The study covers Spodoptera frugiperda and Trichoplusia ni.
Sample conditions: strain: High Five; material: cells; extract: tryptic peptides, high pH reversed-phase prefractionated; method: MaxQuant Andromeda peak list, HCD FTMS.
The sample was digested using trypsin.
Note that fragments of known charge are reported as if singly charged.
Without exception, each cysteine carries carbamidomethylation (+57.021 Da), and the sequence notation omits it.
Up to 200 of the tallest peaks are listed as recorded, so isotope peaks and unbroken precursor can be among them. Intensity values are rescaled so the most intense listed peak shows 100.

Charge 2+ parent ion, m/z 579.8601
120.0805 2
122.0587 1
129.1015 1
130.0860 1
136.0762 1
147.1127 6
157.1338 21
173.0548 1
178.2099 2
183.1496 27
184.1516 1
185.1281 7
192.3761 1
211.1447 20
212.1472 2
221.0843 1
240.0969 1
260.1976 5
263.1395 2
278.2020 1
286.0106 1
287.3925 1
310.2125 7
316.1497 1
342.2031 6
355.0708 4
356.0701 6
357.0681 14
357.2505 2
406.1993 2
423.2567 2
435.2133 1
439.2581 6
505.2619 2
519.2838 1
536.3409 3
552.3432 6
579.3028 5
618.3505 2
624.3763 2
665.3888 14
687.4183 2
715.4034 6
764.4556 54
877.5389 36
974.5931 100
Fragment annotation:
mz,ion
147.1127,y1+
260.1976,y2+
423.2567,y3+
536.3409,y4+
665.3888,y5+
764.4556,y6+
877.5389,y7+
974.5931,y8+
185.1281,b2+
129.1015,y1-H2O+
130.0860,y1-NH3+
157.1338,a2+
183.1496,int. LP-CO
211.1447,int. LP
310.2125,int. PLV
342.2031,int. LVE
406.1993,int. ELY
439.2581,int. PLVE
505.2619,int. VELY
519.2838,int. ELYL
552.3432,int. PLVEL
715.4034,int. PLVELY
136.0762,immonium Y
184.1516,int. LP-CO M+1
212.1472,int. LP M+1
Ranking:
#1 ALPLVELYLK [99%]
PTMs: none | Calculated monoisotopic mass: 1157.7060 Da | Intensity explained: 86% | Bonds covered: 8 of 9